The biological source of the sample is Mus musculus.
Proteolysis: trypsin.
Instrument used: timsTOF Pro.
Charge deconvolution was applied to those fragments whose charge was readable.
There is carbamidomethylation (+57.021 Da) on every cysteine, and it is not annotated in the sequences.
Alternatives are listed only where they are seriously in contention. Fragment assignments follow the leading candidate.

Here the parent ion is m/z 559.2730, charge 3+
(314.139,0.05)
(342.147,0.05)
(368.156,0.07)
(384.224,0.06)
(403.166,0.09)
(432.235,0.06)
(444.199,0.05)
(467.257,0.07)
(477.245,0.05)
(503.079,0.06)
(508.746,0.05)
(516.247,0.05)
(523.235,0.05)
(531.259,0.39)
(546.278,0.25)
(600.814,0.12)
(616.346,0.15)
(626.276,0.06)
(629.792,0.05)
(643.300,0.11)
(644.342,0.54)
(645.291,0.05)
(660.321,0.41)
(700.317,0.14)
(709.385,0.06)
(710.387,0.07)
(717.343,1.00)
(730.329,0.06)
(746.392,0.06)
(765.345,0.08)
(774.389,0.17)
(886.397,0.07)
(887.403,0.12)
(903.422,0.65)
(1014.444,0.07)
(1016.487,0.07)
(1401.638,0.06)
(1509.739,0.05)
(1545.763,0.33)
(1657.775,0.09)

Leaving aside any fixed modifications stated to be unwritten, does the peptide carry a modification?
Yes. What should be reported: oxidation on M5.

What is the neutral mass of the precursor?
The neutral mass is 1674.797 Da, from (m/z − 1.00728) × 3.

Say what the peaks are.
384.224 b4; 403.166 internal PGTM(ox); 432.235 y3; 508.746 b9^2; 516.247 internal PGTM(ox)I; 531.259 b5; 546.278 y4; 616.346 a6; 643.300 y5-17; 644.342 b6; 645.291 internal PGTM(ox)IE; 660.321 y5; 700.317 y6-17; 709.385 b7-64; 717.343 y6; 765.345 y13-18^2; 886.397 y7-17; 903.422 y7; 1016.487 b9

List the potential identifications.
KPGTM(ox)IEWGNNWAR
Assignment confidence: almost certain
Runners-up: none found

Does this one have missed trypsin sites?
No.

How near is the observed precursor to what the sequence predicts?
The theoretical m/z is 559.2718, which gives an error of +2.1 ppm.

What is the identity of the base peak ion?
The peak at m/z 717.343 is y6: the last 6 residues (GNNWAR), charge 1+.

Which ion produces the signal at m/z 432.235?
You are looking at y3 at m/z 432.235, which corresponds to the last 3 residues (WAR), charge 1+.